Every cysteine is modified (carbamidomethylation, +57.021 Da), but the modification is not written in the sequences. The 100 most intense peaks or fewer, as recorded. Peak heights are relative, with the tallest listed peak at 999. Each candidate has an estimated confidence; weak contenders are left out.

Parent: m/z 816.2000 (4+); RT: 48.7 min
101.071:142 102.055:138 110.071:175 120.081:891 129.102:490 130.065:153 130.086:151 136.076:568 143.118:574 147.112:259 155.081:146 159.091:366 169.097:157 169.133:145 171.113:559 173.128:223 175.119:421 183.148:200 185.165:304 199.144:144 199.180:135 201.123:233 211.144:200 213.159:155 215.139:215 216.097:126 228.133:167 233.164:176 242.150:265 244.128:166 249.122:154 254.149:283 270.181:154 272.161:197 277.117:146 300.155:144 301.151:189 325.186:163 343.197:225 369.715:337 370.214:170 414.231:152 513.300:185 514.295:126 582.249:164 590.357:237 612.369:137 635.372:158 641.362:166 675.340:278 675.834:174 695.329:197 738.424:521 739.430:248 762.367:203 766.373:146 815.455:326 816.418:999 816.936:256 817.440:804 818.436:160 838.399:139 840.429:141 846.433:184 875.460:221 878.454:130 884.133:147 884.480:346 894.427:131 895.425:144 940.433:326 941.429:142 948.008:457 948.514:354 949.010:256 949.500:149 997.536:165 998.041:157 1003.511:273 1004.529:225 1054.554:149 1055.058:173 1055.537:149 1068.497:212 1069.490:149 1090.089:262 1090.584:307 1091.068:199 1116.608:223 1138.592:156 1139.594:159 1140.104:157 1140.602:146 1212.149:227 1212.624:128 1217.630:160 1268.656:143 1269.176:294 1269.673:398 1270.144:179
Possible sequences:
- GITAAVVINGSVANVGGTLHYKGETLPPVGVNR selected as M+1 (prob. 0.85)
- something unlisted (prob. 0.15)
Modifications: none
Calculated monoisotopic mass: 3259.7677 Da
Matched intensity: 37%
Source protein: Acyl-coenzyme A thioesterase 2, mitochondrial (ACOT2, P49753)
Residues: 309-341
Species: Homo sapiens
Measured neutral mass: 3260.771 Da (M+1 peak)
Stretches of unproven order: G1-I2, N9-S11, G16-L26, P28-N32
Fragment annotation: y1+ = 175.119 | y6+ = 641.362 | y7+ = 738.424 | y7++ = 369.715 | y18++ = 948.008 | y19++ = 997.536 | y20++ = 1054.554 | y21++ = 1090.089 | y22++ = 1139.594 | y25++ = 1268.656 | b2+ = 171.113 | b3+ = 272.161 | b4+ = 343.197 | b5+ = 414.231 | b6+ = 513.300 | b7+ = 612.369 | b3-H2O+ = 254.149 | b4-H2O+ = 325.186 | a2+ = 143.118 | int(GGT) = 216.097 | int(AAV) = 242.150 | int(TAA) = 244.128 | int(AVV) = 270.181 | Imm-E = 102.055 | Imm-H = 110.071 | Imm-Y = 136.076 | y7++ 13C = 370.214 | y7+ 13C = 739.430 | y18++ 13C = 948.514 | y18++ 13C2 = 949.010 | y19++ 13C = 998.041 | y20++ 13C = 1055.058 | y21++ 13C = 1090.584 | y22++ 13C = 1140.104 | y22++ 13C2 = 1140.602

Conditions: The sample analysed here came from Homo sapiens. Enzymatic digestion was performed using trypsin. Fragmentation = HCD.